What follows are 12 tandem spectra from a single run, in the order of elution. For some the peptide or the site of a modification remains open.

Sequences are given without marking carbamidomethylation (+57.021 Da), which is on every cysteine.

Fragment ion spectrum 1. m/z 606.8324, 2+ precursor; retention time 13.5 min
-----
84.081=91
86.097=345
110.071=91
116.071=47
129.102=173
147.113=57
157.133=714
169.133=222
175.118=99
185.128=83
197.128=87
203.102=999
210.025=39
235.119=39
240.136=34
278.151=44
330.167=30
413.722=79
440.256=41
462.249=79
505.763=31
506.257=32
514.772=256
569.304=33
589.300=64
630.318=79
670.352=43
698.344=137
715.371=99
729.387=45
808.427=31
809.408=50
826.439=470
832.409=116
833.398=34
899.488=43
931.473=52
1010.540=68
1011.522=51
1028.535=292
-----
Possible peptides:
1. AIPVSREEKPS - 0.45
2. something unlisted - 0.55
Ions assigned:
-----
84.081=91 (K-17 immonium)
86.097=345 (L/I immonium)
110.071=91 (?)
116.071=47 (?)
129.102=173 (?)
147.113=57 (?)
157.133=714 (a2)
169.133=222 (PV-28 internal)
175.118=99 (?)
185.128=83 (b2)
197.128=87 (PV internal)
203.102=999 (y2)
210.025=39 (?)
235.119=39 (?)
240.136=34 (?)
278.151=44 (?)
330.167=30 (?)
413.722=79 (?)
440.256=41 (?)
462.249=79 (?)
505.763=31 (y9-18^2)
506.257=32 (y9-17^2)
514.772=256 (y9^2)
569.304=33 (PVSRE internal)
589.300=64 (?)
630.318=79 (?)
670.352=43 (?)
698.344=137 (PVSREE internal)
715.371=99 (?)
729.387=45 (?)
808.427=31 (?)
809.408=50 (?)
826.439=470 (?)
832.409=116 (y7)
833.398=34 (?)
899.488=43 (?)
931.473=52 (y8)
1010.540=68 (?)
1011.522=51 (?)
1028.535=292 (y9)
-----

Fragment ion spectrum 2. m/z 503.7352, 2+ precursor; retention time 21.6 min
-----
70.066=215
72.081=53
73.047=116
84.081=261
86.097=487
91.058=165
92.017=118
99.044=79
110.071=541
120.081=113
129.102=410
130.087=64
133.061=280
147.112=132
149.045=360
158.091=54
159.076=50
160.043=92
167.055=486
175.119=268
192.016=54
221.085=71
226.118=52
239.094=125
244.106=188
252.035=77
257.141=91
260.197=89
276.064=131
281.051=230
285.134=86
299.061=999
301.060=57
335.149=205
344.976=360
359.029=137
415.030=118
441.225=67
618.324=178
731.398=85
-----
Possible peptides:
1. DCLSLQDR - 0.45
2. something unlisted - 0.55
Ions assigned:
-----
70.066=215 (?)
72.081=53 (?)
73.047=116 (?)
84.081=261 (?)
86.097=487 (L/I immonium)
91.058=165 (?)
92.017=118 (?)
99.044=79 (?)
110.071=541 (?)
120.081=113 (?)
129.102=410 (?)
130.087=64 (?)
133.061=280 (?)
147.112=132 (?)
149.045=360 (?)
158.091=54 (y1-17)
159.076=50 (?)
160.043=92 (?)
167.055=486 (?)
175.119=268 (y1)
192.016=54 (?)
221.085=71 (?)
226.118=52 (?)
239.094=125 (?)
244.106=188 (?)
252.035=77 (?)
257.141=91 (y4-18^2)
260.197=89 (?)
276.064=131 (b2)
281.051=230 (?)
285.134=86 (?)
299.061=999 (?)
301.060=57 (?)
335.149=205 (?)
344.976=360 (?)
359.029=137 (?)
415.030=118 (?)
441.225=67 (?)
618.324=178 (y5)
731.398=85 (y6)
-----

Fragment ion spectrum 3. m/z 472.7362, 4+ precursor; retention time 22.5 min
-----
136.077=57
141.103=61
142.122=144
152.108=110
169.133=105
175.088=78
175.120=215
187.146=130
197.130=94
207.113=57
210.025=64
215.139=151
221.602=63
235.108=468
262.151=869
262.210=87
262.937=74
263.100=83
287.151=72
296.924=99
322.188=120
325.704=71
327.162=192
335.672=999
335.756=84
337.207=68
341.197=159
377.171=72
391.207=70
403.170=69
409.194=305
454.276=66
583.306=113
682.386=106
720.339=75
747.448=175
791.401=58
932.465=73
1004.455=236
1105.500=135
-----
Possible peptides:
1. LTSFRPVACAN(deam)HRDSR - 0.75
2. something unlisted - 0.25
Ions assigned:
-----
136.077=57 (?)
141.103=61 (?)
142.122=144 (?)
152.108=110 (?)
169.133=105 (?)
175.088=78 (?)
175.120=215 (y1)
187.146=130 (a2)
197.130=94 (b2-18)
207.113=57 (SF-28 internal)
210.025=64 (?)
215.139=151 (b2)
221.602=63 (?)
235.108=468 (SF internal)
262.151=869 (y2)
262.210=87 (?)
262.937=74 (?)
263.100=83 (?)
287.151=72 (?)
296.924=99 (?)
322.188=120 (?)
325.704=71 (?)
327.162=192 (y5-17^2)
335.672=999 (y5^2)
335.756=84 (?)
337.207=68 (?)
341.197=159 (?)
377.171=72 (y3)
391.207=70 (SFR internal)
403.170=69 (?)
409.194=305 (N(deam)HR internal)
454.276=66 (?)
583.306=113 (?)
682.386=106 (?)
720.339=75 (y12^2)
747.448=175 (?)
791.401=58 (?)
932.465=73 (?)
1004.455=236 (?)
1105.500=135 (?)
-----

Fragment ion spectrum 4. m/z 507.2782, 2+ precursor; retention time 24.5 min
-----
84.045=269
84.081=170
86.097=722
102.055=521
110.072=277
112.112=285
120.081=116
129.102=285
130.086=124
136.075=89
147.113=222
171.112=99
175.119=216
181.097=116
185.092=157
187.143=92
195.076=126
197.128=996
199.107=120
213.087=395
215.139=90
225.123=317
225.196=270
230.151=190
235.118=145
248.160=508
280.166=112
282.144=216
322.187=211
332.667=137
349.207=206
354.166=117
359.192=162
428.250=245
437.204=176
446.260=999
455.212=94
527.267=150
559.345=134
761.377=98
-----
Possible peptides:
1. ELE(-h2o)TLPTTK - 0.40
2. E(-h2o)LETLPTTK - 0.35
3. ELET(-h2o)LPTTK - 0.15
These differ only in where the modification sits.
Ions assigned (best match):
-----
84.045=269 (E-18 immonium)
84.081=170 (K-17 immonium)
86.097=722 (L/I immonium)
102.055=521 (a1)
110.072=277 (?)
112.112=285 (?)
120.081=116 (?)
129.102=285 (y1-18)
130.086=124 (y1-17)
136.075=89 (?)
147.113=222 (y1)
171.112=99 (PT-28 internal)
175.119=216 (?)
181.097=116 (PT-18 internal)
185.092=157 (E(-h2o)T-28 internal)
187.143=92 (?)
195.076=126 (E(-h2o)T-18 internal)
197.128=996 (?)
199.107=120 (PT internal)
213.087=395 (E(-h2o)T internal)
215.139=90 (a2)
225.123=317 (b2-18)
225.196=270 (?)
230.151=190 (y2-18)
235.118=145 (?)
248.160=508 (y2)
280.166=112 (?)
282.144=216 (?)
322.187=211 (y6-17^2)
332.667=137 (?)
349.207=206 (y3)
354.166=117 (b3)
359.192=162 (?)
428.250=245 (y4-18)
437.204=176 (b4-18)
446.260=999 (y4)
455.212=94 (b4)
527.267=150 (?)
559.345=134 (y5)
761.377=98 (?)
-----

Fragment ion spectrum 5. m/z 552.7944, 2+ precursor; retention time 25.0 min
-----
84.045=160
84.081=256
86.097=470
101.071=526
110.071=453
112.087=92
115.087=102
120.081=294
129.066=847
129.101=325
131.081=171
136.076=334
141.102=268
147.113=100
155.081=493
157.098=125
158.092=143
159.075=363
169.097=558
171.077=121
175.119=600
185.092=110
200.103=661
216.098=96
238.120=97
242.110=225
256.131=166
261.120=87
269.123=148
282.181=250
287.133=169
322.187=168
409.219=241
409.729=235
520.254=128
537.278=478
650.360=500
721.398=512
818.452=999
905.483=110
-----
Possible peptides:
1. GAASPAIQSFR - 0.99
Monoisotopic mass: 1103.5724 Da; Error: +1.7 ppm; Source protein: Gamma-crystallin S (Crygs, O35486); Position in protein: 164-174; Termini: one end was not made by the enzyme
Ions assigned:
-----
84.045=160 (Q-17 immonium)
84.081=256 (?)
86.097=470 (L/I immonium)
101.071=526 (a2)
110.071=453 (?)
112.087=92 (R-17 immonium)
115.087=102 (?)
120.081=294 (F immonium)
129.066=847 (b2)
129.101=325 (?)
131.081=171 (AS-28 internal)
136.076=334 (?)
141.102=268 (PA-28 internal)
147.113=100 (?)
155.081=493 (?)
157.098=125 (SP-28 internal)
158.092=143 (y1-17)
159.075=363 (AS internal)
169.097=558 (PA internal)
171.077=121 (?)
175.119=600 (y1)
185.092=110 (SP internal)
200.103=661 (b3)
216.098=96 (QS internal)
238.120=97 (ASP-18 internal)
242.110=225 (?)
256.131=166 (ASP internal)
261.120=87 (?)
269.123=148 (b4-18)
282.181=250 (PAI internal)
287.133=169 (b4)
322.187=168 (y2)
409.219=241 (y3)
409.729=235 (y7^2)
520.254=128 (y4-17)
537.278=478 (y4)
650.360=500 (y5)
721.398=512 (y6)
818.452=999 (y7)
905.483=110 (y8)
-----

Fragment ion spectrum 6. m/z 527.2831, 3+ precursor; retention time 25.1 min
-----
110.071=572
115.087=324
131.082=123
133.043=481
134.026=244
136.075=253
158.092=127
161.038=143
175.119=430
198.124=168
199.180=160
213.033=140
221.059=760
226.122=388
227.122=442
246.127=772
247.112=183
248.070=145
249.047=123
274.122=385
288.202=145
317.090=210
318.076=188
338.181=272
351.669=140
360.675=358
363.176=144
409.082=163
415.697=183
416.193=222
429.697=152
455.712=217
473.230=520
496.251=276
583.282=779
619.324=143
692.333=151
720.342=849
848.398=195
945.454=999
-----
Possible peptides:
1. GRQ(deam)YLLRPQEYR - 0.70
2. something unlisted - 0.30
Ions assigned:
-----
110.071=572 (?)
115.087=324 (?)
131.082=123 (?)
133.043=481 (?)
134.026=244 (?)
136.075=253 (Y immonium)
158.092=127 (y1-17)
161.038=143 (?)
175.119=430 (y1)
198.124=168 (?)
199.180=160 (?)
213.033=140 (?)
221.059=760 (?)
226.122=388 (?)
227.122=442 (?)
246.127=772 (?)
247.112=183 (?)
248.070=145 (?)
249.047=123 (?)
274.122=385 (?)
288.202=145 (?)
317.090=210 (?)
318.076=188 (?)
338.181=272 (y2)
351.669=140 (?)
360.675=358 (?)
363.176=144 (?)
409.082=163 (?)
415.697=183 (?)
416.193=222 (?)
429.697=152 (?)
455.712=217 (?)
473.230=520 (?)
496.251=276 (?)
583.282=779 (?)
619.324=143 (b5)
692.333=151 (y5)
720.342=849 (?)
848.398=195 (?)
945.454=999 (?)
-----

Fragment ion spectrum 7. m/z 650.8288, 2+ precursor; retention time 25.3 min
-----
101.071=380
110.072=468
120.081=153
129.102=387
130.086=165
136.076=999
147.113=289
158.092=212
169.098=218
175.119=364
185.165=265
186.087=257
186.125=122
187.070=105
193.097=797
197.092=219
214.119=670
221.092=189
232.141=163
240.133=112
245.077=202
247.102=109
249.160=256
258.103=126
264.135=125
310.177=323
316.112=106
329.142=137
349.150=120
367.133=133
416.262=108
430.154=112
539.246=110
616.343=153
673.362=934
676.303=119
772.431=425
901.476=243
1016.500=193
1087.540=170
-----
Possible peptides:
1. VNADEVGGE(me)ALGR - 0.90
Monoisotopic mass: 1299.6419 Da; Error: +0.9 ppm
Ions assigned:
-----
101.071=380 (?)
110.072=468 (?)
120.081=153 (?)
129.102=387 (?)
130.086=165 (?)
136.076=999 (?)
147.113=289 (?)
158.092=212 (y1-17)
169.098=218 (?)
175.119=364 (y1)
185.165=265 (?)
186.087=257 (?)
186.125=122 (a2)
187.070=105 (?)
193.097=797 (?)
197.092=219 (b2-17)
214.119=670 (b2)
221.092=189 (?)
232.141=163 (y2)
240.133=112 (?)
245.077=202 (?)
247.102=109 (?)
249.160=256 (?)
258.103=126 (?)
264.135=125 (?)
310.177=323 (?)
316.112=106 (ADE internal)
329.142=137 (?)
349.150=120 (?)
367.133=133 (?)
416.262=108 (y4)
430.154=112 (NADE internal)
539.246=110 (?)
616.343=153 (y6)
673.362=934 (y7)
676.303=119 (?)
772.431=425 (y8)
901.476=243 (y9)
1016.500=193 (y10)
1087.540=170 (y11)
-----

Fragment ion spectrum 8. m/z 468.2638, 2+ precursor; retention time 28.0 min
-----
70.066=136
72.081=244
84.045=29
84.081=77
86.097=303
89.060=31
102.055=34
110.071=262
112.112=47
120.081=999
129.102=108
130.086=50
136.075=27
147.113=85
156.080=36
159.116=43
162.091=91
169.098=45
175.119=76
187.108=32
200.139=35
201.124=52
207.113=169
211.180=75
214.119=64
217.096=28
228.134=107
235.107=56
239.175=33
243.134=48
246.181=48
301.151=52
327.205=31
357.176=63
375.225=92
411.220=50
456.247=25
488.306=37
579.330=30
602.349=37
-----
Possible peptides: no confident match

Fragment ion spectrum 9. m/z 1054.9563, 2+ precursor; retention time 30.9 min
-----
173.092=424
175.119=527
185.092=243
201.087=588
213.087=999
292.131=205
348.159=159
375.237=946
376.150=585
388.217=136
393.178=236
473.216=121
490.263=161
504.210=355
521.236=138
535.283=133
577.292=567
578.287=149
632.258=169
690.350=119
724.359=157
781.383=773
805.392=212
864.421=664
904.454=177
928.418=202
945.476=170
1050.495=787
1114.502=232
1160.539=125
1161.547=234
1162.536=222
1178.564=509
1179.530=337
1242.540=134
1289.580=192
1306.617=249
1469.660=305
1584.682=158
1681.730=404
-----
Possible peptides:
1. GE(me)YPDYQQWM(ox)GFSDSIR - 0.85
2. something unlisted - 0.15
Monoisotopic mass: 2107.8946 Da; Error: +1.7 ppm
Ions assigned:
-----
173.092=424 (a2)
175.119=527 (y1)
185.092=243 (?)
201.087=588 (b2)
213.087=999 (?)
292.131=205 (GFS internal)
348.159=159 (?)
375.237=946 (y3)
376.150=585 (YPD internal)
388.217=136 (?)
393.178=236 (?)
473.216=121 (?)
490.263=161 (y4)
504.210=355 (PDYQ internal)
521.236=138 (?)
535.283=133 (?)
577.292=567 (y5)
578.287=149 (?)
632.258=169 (?)
690.350=119 (?)
724.359=157 (y6)
781.383=773 (y7)
805.392=212 (?)
864.421=664 (y8-64)
904.454=177 (?)
928.418=202 (y8)
945.476=170 (?)
1050.495=787 (y9-64)
1114.502=232 (y9)
1160.539=125 (?)
1161.547=234 (?)
1162.536=222 (?)
1178.564=509 (y10-64)
1179.530=337 (?)
1242.540=134 (y10)
1289.580=192 (?)
1306.617=249 (y11-64)
1469.660=305 (?)
1584.682=158 (?)
1681.730=404 (?)
-----

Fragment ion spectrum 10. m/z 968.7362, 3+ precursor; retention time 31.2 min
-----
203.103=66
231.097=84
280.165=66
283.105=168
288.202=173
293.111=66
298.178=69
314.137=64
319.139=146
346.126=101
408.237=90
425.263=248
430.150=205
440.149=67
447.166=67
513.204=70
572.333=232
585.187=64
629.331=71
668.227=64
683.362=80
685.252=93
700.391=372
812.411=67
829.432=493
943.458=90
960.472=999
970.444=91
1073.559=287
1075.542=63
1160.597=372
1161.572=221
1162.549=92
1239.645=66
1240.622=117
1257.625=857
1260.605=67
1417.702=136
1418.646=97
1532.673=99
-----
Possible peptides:
1. GDFN(-nh3)GQM(ox)YETTEDCPSIMEQFHLR - 0.20
2. GDFNGQ(-nh3)M(ox)YETTEDCPSIMEQFHLR - 0.15
3. something unlisted - 0.65
These differ only in where the modification sits.
Ions assigned (best match):
-----
203.103=66 (TT internal)
231.097=84 (ET internal)
280.165=66 (PSI-18 internal)
283.105=168 (N(-nh3)GQ internal)
288.202=173 (y2)
293.111=66 (?)
298.178=69 (PSI internal)
314.137=64 (?)
319.139=146 (?)
346.126=101 (TED internal)
408.237=90 (y3-17)
425.263=248 (y3)
430.150=205 (?)
440.149=67 (M(ox)YE internal)
447.166=67 (?)
513.204=70 (?)
572.333=232 (y4)
585.187=64 (b6-17)
629.331=71 (y10^2)
668.227=64 (?)
683.362=80 (y5-17)
685.252=93 (?)
700.391=372 (y5)
812.411=67 (y6-17)
829.432=493 (y6)
943.458=90 (y7-17)
960.472=999 (y7)
970.444=91 (?)
1073.559=287 (y8)
1075.542=63 (?)
1160.597=372 (y9)
1161.572=221 (?)
1162.549=92 (?)
1239.645=66 (y10-18)
1240.622=117 (y10-17)
1257.625=857 (y10)
1260.605=67 (?)
1417.702=136 (?)
1418.646=97 (?)
1532.673=99 (?)
-----

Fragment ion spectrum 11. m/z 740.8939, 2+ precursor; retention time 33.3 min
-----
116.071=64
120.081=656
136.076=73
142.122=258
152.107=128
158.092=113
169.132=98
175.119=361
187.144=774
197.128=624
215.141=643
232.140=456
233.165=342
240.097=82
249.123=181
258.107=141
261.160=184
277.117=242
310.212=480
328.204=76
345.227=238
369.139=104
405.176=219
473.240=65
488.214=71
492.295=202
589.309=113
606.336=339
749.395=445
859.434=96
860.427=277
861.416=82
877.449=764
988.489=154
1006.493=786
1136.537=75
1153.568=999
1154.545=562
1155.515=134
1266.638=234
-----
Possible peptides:
1. LTIFEQE(me)NFLGR - 0.90
Monoisotopic mass: 1479.7722 Da; Error: +0.7 ppm; Source protein: Beta-crystallin A4 (Cryba4, Q9JJV0); Position in protein: 107-118
Ions assigned:
-----
116.071=64 (?)
120.081=656 (F immonium)
136.076=73 (?)
142.122=258 (?)
152.107=128 (?)
158.092=113 (y1-17)
169.132=98 (?)
175.119=361 (y1)
187.144=774 (a2)
197.128=624 (b2-18)
215.141=643 (b2)
232.140=456 (y2)
233.165=342 (IF-28 internal)
240.097=82 (EQ-18 internal)
249.123=181 (FE-28 internal)
258.107=141 (EQ internal)
261.160=184 (IF internal)
277.117=242 (FE internal)
310.212=480 (b3-18)
328.204=76 (y3-17)
345.227=238 (y3)
369.139=104 (?)
405.176=219 (FEQ internal)
473.240=65 (?)
488.214=71 (?)
492.295=202 (y4)
589.309=113 (y5-17)
606.336=339 (y5)
749.395=445 (y6)
859.434=96 (y7-18)
860.427=277 (y7-17)
861.416=82 (?)
877.449=764 (y7)
988.489=154 (y8-18)
1006.493=786 (y8)
1136.537=75 (y9-17)
1153.568=999 (y9)
1154.545=562 (?)
1155.515=134 (?)
1266.638=234 (y10)
-----

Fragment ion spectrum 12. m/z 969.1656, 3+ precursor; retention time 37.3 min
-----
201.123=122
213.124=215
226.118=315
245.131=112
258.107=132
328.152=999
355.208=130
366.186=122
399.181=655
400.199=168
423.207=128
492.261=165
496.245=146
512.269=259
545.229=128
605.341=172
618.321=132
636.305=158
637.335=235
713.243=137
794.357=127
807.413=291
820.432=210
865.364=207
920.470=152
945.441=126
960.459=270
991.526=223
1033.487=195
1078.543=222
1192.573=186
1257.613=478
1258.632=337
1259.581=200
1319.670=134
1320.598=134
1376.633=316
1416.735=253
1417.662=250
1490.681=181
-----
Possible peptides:
1. (ac)-VADALANAAGHLDDLPGALSALSDLHAHK - 0.40
2. something unlisted - 0.60
Ions assigned:
-----
201.123=122 (LS internal)
213.124=215 (b2)
226.118=315 (PGA internal)
245.131=112 (?)
258.107=132 (ADA internal)
328.152=999 (b3)
355.208=130 (y3)
366.186=122 (?)
399.181=655 (b4)
400.199=168 (?)
423.207=128 (?)
492.261=165 (y4)
496.245=146 (?)
512.269=259 (b5)
545.229=128 (?)
605.341=172 (y5)
618.321=132 (?)
636.305=158 (?)
637.335=235 (?)
713.243=137 (?)
794.357=127 (?)
807.413=291 (y7)
820.432=210 (?)
865.364=207 (?)
920.470=152 (y8)
945.441=126 (?)
960.459=270 (?)
991.526=223 (y9)
1033.487=195 (b11)
1078.543=222 (y10)
1192.573=186 (?)
1257.613=478 (?)
1258.632=337 (?)
1259.581=200 (?)
1319.670=134 (y13)
1320.598=134 (?)
1376.633=316 (b14)
1416.735=253 (y14)
1417.662=250 (?)
1490.681=181 (?)
-----

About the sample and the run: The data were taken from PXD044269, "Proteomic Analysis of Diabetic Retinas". The sample under study is from Mus musculus. Sample conditions: strain: C57BL/6J; material: retina; extract: global proteome (no glycan enrichment). Digestion was done with trypsin. Acquisition details: instrument LTQ Orbitrap Velos, fragmentation HCD.